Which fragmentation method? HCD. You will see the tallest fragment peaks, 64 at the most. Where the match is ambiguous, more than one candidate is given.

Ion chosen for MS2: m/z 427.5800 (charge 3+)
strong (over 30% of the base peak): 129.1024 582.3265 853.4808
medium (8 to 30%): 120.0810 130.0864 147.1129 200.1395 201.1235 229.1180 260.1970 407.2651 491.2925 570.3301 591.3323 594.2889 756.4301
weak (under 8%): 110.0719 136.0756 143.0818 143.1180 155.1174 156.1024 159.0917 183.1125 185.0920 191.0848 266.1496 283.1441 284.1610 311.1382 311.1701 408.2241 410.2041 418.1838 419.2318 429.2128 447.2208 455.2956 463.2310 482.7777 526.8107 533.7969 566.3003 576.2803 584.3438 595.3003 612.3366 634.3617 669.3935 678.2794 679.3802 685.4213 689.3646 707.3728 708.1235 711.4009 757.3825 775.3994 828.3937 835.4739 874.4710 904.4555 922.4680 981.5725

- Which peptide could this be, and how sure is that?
  VEAKPSVYFIK - 0.99

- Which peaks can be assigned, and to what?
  {"147.11": "y1 +K", "260.20": "y2 +I", "407.27": "y3 +F", "570.33": "y4 +Y", "669.39": "y5 +V", "756.43": "y6 +S", "853.48": "y7 +P", "981.57": "y8 +K", "491.29": "y8 2+", "526.81": "y9 2+ +A", "591.33": "y10 2+ +E", "229.12": "b2 +VE", "612.34": "b6", "711.40": "b7 +V", "874.47": "b8 +Y", "129.10": "y1-H2O", "130.09": "y1-NH3", "835.47": "y7-H2O", "482.78": "y8-NH3 2+", "582.33": "y10-H2O 2+", "201.12": "a2", "584.34": "a6", "185.09": "int(PS)", "200.14": "int(AK)", "266.15": "int(PSV-H2O)", "283.14": "int(YF-CO)", "284.16": "int(PSV)", "311.14": "int(YF)", "447.22": "int(PSVY)", "594.29": "int(PSVYF)", "707.37": "int(PSVYFI)", "120.08": "Imm-F", "136.08": "Imm-Y"}

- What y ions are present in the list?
  y1, y2, y3, y4, y5, y6, y7, y8, y9 and y10.

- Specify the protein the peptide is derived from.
  Spindlin-2B (SPIN2B, Q9BPZ2), residues 232 to 242; the same sequence is also encoded elsewhere (other genes: 2).